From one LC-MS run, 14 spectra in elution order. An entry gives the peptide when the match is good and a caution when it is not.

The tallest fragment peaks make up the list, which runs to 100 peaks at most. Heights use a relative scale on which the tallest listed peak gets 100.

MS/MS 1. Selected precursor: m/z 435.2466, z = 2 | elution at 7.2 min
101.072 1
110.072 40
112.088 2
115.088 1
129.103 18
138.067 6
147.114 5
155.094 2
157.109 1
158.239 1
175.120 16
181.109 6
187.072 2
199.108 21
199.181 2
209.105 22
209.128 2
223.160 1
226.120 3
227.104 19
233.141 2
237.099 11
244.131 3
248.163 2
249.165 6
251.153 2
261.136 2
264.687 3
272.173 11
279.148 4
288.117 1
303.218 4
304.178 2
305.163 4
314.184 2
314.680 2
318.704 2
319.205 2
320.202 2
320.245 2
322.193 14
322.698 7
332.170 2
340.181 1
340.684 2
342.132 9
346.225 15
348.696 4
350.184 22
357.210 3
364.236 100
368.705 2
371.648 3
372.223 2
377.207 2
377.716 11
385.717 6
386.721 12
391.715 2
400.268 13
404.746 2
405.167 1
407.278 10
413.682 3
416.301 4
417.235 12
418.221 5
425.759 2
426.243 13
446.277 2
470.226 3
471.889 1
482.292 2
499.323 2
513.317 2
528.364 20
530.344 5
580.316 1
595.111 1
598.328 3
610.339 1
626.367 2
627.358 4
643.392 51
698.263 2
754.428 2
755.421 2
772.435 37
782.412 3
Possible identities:
* PEDKKPR, confident
Annotation: imm R-NH3 at 112.088; y1-H2O at 157.109; y1 at 175.120; a2 at 199.108; b2 at 227.104; y4(2+) at 264.687; y2 at 272.173; b3 at 342.132; internal-DKK at 372.223; y6-H2O(2+) at 377.716; y6(2+) at 386.721; y3 at 400.268; p-H2O(2+) at 426.243; b4 at 470.226; y4 at 528.364; b5-H2O at 580.316; b5 at 598.328; y5-NH3 at 626.367; y5 at 643.392; y6-H2O at 754.428; y6 at 772.435

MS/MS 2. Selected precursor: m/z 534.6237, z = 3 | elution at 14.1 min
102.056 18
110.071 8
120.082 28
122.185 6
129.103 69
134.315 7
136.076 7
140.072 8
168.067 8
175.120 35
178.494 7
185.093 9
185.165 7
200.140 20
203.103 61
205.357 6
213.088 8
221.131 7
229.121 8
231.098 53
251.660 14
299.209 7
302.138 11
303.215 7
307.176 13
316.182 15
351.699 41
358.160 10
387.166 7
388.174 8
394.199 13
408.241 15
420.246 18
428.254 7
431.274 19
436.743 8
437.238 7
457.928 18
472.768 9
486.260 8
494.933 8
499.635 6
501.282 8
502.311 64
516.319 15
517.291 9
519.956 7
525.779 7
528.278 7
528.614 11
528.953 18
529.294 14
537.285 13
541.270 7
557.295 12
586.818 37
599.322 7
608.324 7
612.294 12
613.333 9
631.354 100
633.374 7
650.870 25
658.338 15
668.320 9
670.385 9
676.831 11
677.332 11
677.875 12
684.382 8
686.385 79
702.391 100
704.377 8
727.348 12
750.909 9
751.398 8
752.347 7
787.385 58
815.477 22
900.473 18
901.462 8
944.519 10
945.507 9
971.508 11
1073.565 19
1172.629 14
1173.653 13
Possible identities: no reliable match

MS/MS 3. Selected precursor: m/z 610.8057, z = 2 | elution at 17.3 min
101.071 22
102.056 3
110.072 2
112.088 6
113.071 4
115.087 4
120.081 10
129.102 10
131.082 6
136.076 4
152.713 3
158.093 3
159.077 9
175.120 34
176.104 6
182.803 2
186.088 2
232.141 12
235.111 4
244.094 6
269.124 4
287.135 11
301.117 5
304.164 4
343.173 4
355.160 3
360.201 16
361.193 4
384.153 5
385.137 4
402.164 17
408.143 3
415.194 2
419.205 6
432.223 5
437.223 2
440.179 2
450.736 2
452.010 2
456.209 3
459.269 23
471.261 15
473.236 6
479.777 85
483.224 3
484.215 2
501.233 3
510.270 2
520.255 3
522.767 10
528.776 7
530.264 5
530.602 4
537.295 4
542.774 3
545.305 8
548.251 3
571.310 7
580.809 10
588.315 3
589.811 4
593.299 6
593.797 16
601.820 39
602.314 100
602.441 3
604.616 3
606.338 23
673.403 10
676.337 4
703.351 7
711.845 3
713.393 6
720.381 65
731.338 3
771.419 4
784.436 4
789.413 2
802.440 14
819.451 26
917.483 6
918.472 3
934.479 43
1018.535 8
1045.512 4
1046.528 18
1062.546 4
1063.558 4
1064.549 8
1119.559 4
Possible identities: not identified

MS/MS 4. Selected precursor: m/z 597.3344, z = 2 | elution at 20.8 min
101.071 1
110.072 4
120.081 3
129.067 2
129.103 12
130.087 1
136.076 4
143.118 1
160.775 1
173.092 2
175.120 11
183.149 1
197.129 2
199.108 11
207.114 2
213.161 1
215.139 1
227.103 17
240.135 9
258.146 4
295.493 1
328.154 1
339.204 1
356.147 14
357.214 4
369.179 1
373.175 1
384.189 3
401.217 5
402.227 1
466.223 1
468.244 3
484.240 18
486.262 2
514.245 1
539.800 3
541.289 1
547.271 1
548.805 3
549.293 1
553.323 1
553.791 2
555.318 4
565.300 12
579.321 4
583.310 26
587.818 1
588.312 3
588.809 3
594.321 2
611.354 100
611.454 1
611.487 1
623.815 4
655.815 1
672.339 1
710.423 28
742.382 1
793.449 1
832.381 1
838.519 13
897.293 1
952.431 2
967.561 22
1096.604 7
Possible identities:
* PEEKVPLPER, confident
Annotation: y1 at 175.120; internal-VP at 197.129; a2 at 199.108; b2 at 227.103; internal-EK-H2O at 240.135; internal-EK at 258.146; a3 at 328.154; internal-EKV-H2O at 339.204; b3 at 356.147; internal-EKV at 357.214; y3-NH3 at 384.189; y3 at 401.217; b4 at 484.240; y9-H2O(2+) at 539.800; y9(2+) at 548.805; a5 at 555.318; b5-H2O at 565.300; b5 at 583.310; y5-NH3 at 594.321; y5 at 611.354; y6 at 710.423; b7 at 793.449; y7 at 838.519; y8 at 967.561; y9 at 1096.604

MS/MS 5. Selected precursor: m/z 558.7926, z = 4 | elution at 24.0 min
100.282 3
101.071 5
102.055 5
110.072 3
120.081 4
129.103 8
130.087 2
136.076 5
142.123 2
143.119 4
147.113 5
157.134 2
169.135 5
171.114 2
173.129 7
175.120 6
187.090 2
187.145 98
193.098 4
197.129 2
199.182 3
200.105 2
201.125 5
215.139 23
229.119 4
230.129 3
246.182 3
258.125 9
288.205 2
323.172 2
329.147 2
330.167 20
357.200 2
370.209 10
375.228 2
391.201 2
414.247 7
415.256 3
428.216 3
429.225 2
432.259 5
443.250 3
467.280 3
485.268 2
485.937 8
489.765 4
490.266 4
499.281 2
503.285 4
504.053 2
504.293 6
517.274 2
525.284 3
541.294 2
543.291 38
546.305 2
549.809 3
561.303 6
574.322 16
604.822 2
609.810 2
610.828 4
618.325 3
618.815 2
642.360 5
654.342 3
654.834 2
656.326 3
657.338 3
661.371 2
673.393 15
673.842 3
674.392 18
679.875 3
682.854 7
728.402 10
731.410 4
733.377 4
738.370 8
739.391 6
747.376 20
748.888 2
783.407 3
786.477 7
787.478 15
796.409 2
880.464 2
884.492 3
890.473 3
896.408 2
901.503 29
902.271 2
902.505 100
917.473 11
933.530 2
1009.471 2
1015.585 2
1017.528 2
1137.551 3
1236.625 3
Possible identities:
* AWVKLNEHLESGEPVE[Dehydrated]GTVR, likely
* AWVKLNEHLESGEPVEGT[Dehydrated]VR, unlikely
Positional isomers that this scan does not fully resolve.
Annotation for the leading candidate: imm E at 102.055; imm H at 110.072; y1 at 175.120; a2 at 230.129; b2 at 258.125; internal-LES at 330.167; y7(2+) at 370.209; y4-H2O at 414.247; y4 at 432.259; b4-H2O at 467.280; b8(2+) at 489.765; b8(2+) isotope at 490.266; y5-H2O at 525.284; y5 at 543.291; b9(2+) at 546.305; b10(2+) at 610.828; y12-H2O(2+) at 618.815; y6 at 642.360; b11(2+) at 654.342; b12(2+) at 682.854; b13-H2O(2+) at 738.370; b13(2+) at 747.376; y12-H2O at 1236.625

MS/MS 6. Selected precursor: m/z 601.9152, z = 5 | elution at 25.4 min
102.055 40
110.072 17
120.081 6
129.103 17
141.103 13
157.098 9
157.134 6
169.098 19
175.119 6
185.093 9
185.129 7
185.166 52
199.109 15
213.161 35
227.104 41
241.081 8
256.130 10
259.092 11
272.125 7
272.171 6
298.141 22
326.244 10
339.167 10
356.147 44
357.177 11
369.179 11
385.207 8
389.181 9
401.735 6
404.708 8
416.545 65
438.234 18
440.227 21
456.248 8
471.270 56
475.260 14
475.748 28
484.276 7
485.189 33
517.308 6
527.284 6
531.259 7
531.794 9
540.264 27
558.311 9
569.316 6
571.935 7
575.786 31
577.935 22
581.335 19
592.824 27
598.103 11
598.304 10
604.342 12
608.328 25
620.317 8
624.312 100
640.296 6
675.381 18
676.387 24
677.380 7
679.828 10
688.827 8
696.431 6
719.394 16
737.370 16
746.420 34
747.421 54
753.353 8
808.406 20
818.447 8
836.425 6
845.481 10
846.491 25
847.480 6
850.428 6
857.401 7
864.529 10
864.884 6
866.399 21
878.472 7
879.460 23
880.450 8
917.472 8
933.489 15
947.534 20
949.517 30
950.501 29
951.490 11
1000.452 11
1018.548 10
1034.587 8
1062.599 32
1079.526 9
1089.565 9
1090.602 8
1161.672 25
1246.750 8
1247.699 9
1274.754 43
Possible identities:
* LVLVDRPAPEALPEEEPAEAAAEHPAGAR, likely
Annotation: imm E at 102.055; imm H at 110.072; internal-PA-CO at 141.103; internal-AL-CO at 157.134; internal-PA at 169.098; y1 at 175.119; internal-AL at 185.129; a2 at 185.166; internal-PE-CO at 199.109; b2 at 213.161; internal-PE at 227.104; internal-EE-H2O at 241.081; internal-EE at 259.092; internal-AEA at 272.125; internal-APE at 298.141; b3 at 326.244; internal-PEE at 356.147; internal-APEA at 369.179; y8(2+) at 404.708; y13(3+) at 416.545; y9(2+) at 440.227; y5 at 471.270; y10(2+) at 475.748; internal-PEEE at 485.189; y11-H2O(2+) at 531.259; y11(2+) at 540.264; y12(2+) at 575.786; y17(3+) at 577.935; b11(2+) at 581.335; p-H2O(5+) at 598.304; y6 at 608.328; y13(2+) at 624.312; y14-H2O(2+) at 679.828; y14(2+) at 688.827; y7 at 737.370; y15(2+) at 753.353; y8 at 808.406; y17-H2O(2+) at 857.401; b8 at 864.529; y17(2+) at 866.399; y11 at 1079.526; b11 at 1161.672; a12 at 1246.750; b12 at 1274.754

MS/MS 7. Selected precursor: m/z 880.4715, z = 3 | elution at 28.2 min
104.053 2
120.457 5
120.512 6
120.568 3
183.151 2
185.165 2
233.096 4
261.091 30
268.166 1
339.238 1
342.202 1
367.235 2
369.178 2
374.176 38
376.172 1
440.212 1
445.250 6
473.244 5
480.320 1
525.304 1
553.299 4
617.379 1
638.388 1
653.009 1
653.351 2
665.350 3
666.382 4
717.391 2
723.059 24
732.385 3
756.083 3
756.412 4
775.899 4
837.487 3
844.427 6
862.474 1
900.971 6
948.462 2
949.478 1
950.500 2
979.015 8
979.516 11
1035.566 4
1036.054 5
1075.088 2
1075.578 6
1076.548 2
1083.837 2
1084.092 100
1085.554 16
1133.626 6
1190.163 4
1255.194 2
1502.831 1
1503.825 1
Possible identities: not identified

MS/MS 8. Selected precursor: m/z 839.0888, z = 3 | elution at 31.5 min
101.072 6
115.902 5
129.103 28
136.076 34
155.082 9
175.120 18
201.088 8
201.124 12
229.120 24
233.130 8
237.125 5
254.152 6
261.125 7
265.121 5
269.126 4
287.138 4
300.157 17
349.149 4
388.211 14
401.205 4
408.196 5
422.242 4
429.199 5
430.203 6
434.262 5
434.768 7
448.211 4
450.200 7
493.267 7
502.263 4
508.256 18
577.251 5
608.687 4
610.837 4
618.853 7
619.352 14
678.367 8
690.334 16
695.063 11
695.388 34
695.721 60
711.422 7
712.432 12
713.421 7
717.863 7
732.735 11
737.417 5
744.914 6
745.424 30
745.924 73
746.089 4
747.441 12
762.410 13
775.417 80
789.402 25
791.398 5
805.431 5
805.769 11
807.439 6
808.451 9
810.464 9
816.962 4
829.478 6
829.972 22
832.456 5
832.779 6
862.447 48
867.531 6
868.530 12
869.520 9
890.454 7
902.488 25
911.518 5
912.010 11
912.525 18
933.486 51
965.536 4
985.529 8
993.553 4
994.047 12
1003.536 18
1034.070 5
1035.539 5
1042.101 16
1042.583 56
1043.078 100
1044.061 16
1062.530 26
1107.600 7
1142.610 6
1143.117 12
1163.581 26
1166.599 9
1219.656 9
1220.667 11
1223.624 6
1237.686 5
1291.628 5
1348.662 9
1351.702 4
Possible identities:
* MGMKEIVITYGQTEASPGITMTR selected as M+1, confident
Annotation: imm Q at 101.072; imm Y at 136.076; y1 at 175.120; internal-GQT-H2O at 269.126; internal-GQT at 287.138; y7(2+) at 388.211; b4 at 448.211; internal-TYGQ at 450.200; b9-H2O(2+) at 493.267; y4 at 508.256; b5 at 577.251; y6 at 678.367; b6 at 690.334; b13-H2O(2+) at 717.863; y7 at 775.417; b7 at 789.402; b14(2+) at 791.398; y8 at 862.447; b8 at 902.488; y9 at 933.486; b9-H2O at 985.529; b9 at 1003.536; y10 at 1062.530; y11 at 1163.581; b10 at 1166.599; b11 at 1223.624; y12 at 1291.628; y13 at 1348.662

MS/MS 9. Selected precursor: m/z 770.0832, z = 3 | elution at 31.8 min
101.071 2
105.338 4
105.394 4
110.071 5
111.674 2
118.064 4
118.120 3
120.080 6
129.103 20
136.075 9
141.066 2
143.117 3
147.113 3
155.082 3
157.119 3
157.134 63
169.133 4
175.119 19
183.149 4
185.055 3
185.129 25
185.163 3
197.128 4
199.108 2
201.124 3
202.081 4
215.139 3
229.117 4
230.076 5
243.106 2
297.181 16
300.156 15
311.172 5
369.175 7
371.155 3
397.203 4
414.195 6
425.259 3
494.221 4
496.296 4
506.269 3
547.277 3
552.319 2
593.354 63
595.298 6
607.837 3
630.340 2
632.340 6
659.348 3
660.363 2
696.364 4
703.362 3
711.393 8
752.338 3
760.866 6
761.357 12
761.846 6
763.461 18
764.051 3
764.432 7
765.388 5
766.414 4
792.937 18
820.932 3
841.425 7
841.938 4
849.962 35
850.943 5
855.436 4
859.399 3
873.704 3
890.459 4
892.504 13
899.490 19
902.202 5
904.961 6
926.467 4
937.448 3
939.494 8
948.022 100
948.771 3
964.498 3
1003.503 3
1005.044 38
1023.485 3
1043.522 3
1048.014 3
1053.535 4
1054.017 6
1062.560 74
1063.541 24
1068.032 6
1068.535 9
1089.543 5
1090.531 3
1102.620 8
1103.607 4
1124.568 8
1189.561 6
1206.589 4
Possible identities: unidentified

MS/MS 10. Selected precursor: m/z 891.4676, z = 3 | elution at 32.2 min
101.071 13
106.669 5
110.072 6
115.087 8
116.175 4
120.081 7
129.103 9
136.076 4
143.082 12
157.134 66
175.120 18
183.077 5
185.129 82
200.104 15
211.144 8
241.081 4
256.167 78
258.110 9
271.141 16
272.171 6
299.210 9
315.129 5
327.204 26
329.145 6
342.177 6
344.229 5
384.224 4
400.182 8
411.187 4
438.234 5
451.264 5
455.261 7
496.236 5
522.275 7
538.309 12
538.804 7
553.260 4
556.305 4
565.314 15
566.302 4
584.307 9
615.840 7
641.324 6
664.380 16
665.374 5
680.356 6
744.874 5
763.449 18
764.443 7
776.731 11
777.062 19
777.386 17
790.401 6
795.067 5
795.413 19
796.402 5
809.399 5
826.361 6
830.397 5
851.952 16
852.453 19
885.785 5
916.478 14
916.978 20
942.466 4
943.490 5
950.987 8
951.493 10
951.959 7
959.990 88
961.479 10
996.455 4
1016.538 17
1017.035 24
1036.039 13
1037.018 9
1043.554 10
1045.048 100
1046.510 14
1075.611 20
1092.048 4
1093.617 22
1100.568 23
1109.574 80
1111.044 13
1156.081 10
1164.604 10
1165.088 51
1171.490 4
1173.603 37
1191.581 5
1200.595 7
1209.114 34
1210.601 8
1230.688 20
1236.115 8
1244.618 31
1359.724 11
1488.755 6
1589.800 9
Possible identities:
* ALAAQEGISELTEEHW[Oxidation]KVVNYLR, likely
Annotation: imm Q at 101.071; imm H at 110.072; internal-AA-CO at 115.087; imm Y at 136.076; internal-AA at 143.082; a2 at 157.134; y1 at 175.120; b2 at 185.129; internal-AQ at 200.104; b3 at 256.167; internal-QE at 258.110; internal-AAQ at 271.141; a4 at 299.210; internal-QEG at 315.129; b4 at 327.204; internal-AQE at 329.145; internal-LAAQ at 384.224; internal-AAQE at 400.182; b5-NH3 at 438.234; y3 at 451.264; b5 at 455.261; y8-NH3(2+) at 538.804; y4 at 565.314; b6-H2O at 566.302; b6 at 584.307; y9(2+) at 615.840; b7 at 641.324; y5 at 664.380; y10(2+) at 680.356; y11(2+) at 744.874; y6 at 763.449; y12(2+) at 795.413; y13(2+) at 851.952; y13(2+) isotope at 852.453; p-NH3(3+) at 885.785; y14(2+) at 916.478; y14(2+) isotope at 916.978; y15-H2O(2+) at 950.987; y15-H2O(2+) isotope at 951.493; y15(2+) at 959.990; y16(2+) at 1016.538; y16(2+) isotope at 1017.035; y17-H2O(2+) at 1036.039; y17(2+) at 1045.048; y8 at 1093.617; y18-H2O(2+) at 1100.568; y18(2+) at 1109.574; y19-H2O(2+) at 1164.604; y19-NH3(2+) at 1165.088; y19(2+) at 1173.603; y20-NH3(2+) at 1200.595; y20(2+) at 1209.114; y9 at 1230.688; y21-NH3(2+) at 1236.115; y21(2+) at 1244.618; y10 at 1359.724; y11 at 1488.755; y12 at 1589.800

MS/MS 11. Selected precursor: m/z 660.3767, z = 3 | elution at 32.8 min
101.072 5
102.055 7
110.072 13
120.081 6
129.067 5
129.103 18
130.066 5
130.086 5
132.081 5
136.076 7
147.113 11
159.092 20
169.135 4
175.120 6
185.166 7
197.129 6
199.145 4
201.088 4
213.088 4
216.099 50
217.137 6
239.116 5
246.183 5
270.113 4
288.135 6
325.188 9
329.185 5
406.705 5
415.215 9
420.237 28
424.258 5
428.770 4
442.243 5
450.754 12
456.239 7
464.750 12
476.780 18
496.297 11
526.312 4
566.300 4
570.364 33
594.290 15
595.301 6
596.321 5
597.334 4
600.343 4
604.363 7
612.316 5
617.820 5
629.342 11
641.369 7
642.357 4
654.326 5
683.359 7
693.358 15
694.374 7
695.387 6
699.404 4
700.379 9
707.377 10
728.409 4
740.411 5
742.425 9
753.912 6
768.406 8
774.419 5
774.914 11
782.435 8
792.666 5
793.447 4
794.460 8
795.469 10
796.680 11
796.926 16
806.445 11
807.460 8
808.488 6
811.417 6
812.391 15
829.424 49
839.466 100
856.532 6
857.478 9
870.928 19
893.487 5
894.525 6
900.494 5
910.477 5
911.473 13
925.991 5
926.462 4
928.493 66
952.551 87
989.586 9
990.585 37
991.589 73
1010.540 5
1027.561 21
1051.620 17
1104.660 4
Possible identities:
* WTNKVAEVVLGT[Dehydrated]EPNIVK, probable
Annotation: imm E at 102.055; y1-H2O at 129.103; y1-NH3 at 130.086; y1 at 147.113; imm W at 159.092; internal-VV at 199.145; internal-AE at 201.088; internal-T[Dehydrated]E at 213.088; internal-TN at 216.099; y2 at 246.183; b2 at 288.135; internal-PNI at 325.188; b7-NH3(2+) at 406.705; b7(2+) at 415.215; y8(2+) at 420.237; internal-PNIV at 424.258; b8-NH3(2+) at 456.239; b8(2+) at 464.750; y9(2+) at 476.780; y10(2+) at 526.312; y5 at 570.364; b5-NH3 at 612.316; b5 at 629.342; b6-NH3 at 683.359; y6 at 699.404; b6 at 700.379; b14(2+) at 753.912; b7-H2O at 811.417; b7-NH3 at 812.391; b7 at 829.424; y8 at 839.466; a8 at 900.494; b8-H2O at 910.477; b8-NH3 at 911.473; b8 at 928.493; y9 at 952.551; b9-NH3 at 1010.540; b9 at 1027.561; y10 at 1051.620

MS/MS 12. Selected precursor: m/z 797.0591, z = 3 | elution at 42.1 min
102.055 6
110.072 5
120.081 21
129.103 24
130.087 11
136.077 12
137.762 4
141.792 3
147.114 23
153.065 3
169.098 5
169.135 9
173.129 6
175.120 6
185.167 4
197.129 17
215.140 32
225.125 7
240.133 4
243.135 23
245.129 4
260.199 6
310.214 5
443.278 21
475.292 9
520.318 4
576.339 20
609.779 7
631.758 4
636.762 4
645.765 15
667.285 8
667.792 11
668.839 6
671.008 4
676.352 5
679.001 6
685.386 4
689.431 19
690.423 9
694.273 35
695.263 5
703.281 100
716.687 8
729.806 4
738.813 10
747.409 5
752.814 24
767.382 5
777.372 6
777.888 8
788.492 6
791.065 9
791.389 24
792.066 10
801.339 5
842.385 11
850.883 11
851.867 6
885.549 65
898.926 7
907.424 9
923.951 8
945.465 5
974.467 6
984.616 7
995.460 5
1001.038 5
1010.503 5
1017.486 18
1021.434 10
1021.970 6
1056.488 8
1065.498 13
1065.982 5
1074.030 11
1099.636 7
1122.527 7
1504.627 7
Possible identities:
* ELLSTYEFPGDDVPVITGSALK with a calcium ion in place of two protons (+37.947 Da) (unlocalised), probable
Annotation: a1 at 102.055; imm F at 120.081; y1-H2O at 129.103; y1-NH3 at 130.087; imm Y at 136.077; y1 at 147.114; internal-VP-CO at 169.135; internal-VP at 197.129; a2 at 215.140; b2-H2O at 225.125; b2 at 243.135; internal-FP at 245.129; y2 at 260.199; internal-PVI at 310.214; y9(2+) at 443.278; y5 at 475.292; y6 at 576.339; y7 at 689.431; y8 at 788.492; p-H2O(3+) at 791.065; p-NH3(3+) at 791.389; y9 at 885.549; y10 at 984.616; y19(2+) at 1017.486; y20-NH3(2+) at 1065.498; y20(2+) at 1074.030; y11 at 1099.636; b13 at 1504.627

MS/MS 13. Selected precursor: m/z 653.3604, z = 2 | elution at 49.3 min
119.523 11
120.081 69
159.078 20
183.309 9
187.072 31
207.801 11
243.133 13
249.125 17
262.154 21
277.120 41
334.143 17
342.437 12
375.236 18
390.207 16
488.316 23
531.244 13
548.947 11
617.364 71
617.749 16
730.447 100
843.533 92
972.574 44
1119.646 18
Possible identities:
* GEFELLELLSR, likely
Annotation: imm F at 120.081; a2 at 159.078; b2 at 187.072; internal-EL at 243.133; internal-EF-CO at 249.125; y2 at 262.154; internal-EF at 277.120; b3 at 334.143; y3 at 375.236; internal-FEL at 390.207; y4 at 488.316; y5 at 617.364; y6 at 730.447; y7 at 843.533; y8 at 972.574; y9 at 1119.646

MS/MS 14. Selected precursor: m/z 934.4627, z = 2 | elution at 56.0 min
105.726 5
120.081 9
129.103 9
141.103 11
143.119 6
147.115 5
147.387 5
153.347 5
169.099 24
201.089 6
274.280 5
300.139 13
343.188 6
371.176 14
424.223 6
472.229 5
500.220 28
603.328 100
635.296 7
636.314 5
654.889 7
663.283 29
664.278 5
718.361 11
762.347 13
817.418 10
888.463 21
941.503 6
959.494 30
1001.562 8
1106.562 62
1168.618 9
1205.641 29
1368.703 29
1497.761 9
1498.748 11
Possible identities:
* PAMAEYVFAAVDPSFPR, confident
Annotation: imm F at 120.081; a2 at 141.103; b2 at 169.099; internal-AE at 201.089; b3 at 300.139; b4 at 371.176; b5 at 500.220; y5 at 603.328; b6 at 663.283; y6 at 718.361; b7 at 762.347; y7 at 817.418; y8 at 888.463; y9 at 959.494; y10 at 1106.562; y11 at 1205.641; y12 at 1368.703; y13 at 1497.761

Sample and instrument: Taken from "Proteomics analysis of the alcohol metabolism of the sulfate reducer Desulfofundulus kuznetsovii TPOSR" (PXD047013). The sample was obtained from Desulfofundulus sp. TPOSR. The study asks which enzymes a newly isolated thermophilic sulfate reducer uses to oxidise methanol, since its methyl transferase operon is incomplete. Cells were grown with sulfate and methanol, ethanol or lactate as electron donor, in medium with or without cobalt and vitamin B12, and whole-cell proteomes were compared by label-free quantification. Recorded for this sample: strain: TPOSR (DSM 110707); genome: GCF_011393055.1; material: cells; treatment: lactate (20 mM) as electron donor; time: mid-exponential phase. Proteins were proteolysed with trypsin. MS2 spectra: HCD, acquired on Orbitrap Exploris 480.